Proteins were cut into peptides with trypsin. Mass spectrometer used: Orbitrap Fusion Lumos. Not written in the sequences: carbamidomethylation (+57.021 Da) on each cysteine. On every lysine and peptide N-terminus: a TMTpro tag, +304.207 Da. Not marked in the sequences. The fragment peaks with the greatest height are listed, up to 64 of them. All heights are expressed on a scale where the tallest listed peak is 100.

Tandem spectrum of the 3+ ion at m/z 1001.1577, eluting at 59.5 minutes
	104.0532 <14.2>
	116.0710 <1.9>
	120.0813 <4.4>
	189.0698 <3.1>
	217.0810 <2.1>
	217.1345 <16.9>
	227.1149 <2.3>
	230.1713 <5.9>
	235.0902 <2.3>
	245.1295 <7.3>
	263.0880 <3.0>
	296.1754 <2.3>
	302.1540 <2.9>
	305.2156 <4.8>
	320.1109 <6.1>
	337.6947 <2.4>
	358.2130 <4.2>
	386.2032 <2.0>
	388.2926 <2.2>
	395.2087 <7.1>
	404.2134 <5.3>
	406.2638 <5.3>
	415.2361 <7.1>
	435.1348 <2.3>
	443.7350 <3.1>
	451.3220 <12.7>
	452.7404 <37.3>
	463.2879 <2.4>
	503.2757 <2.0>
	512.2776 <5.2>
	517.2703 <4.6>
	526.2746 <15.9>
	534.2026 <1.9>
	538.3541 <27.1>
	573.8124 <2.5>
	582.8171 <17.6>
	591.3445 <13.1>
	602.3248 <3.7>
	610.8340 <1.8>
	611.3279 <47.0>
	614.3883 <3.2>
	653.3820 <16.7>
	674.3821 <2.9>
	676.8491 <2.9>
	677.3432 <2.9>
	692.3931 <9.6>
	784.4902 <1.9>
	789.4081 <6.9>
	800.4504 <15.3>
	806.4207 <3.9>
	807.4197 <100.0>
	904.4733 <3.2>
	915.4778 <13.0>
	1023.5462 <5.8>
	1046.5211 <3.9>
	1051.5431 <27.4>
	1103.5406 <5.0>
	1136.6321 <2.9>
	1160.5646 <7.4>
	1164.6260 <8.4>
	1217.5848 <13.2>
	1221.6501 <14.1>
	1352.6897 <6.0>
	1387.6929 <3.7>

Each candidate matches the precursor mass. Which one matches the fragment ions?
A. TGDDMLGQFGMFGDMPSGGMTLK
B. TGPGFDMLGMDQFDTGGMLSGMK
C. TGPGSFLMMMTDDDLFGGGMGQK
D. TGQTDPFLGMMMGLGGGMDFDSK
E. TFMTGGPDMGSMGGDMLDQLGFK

D; TGQTDPFLGMMMGLGGGMDFDSK. Matched fragment ions of the b and y series: 3 for A, 3 for B, 3 for C, 20 for D and 2 for E.

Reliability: 0.99
Identified fragments:
ion	m/z
y1+	451.32
y2+	538.35
y3+	653.38
y4+	800.45
y5+	915.48
y6+	1046.52
y7+	1103.54
y8+	1160.56
y9+	1217.58
y11+	1387.69
b1+	406.26
b2+	463.29
b3+	591.34
b4+	692.39
b5+	807.42
b6+	904.47
b7+	1051.54
b8+	1164.63
b9+	1221.65
b10+	1352.69
b4-H2O+	674.38
b5-H2O+	789.41
a7+	1023.55
a8+	1136.63
internal GM	189.07
internal TD	217.08
internal PF-CO	217.13
internal PF	245.13
internal MM	263.09
internal LGM	302.15
internal GMM	320.11
internal PFL	358.21
internal PFLG	415.24
immonium M	104.05
immonium F	120.08
intact tag	305.22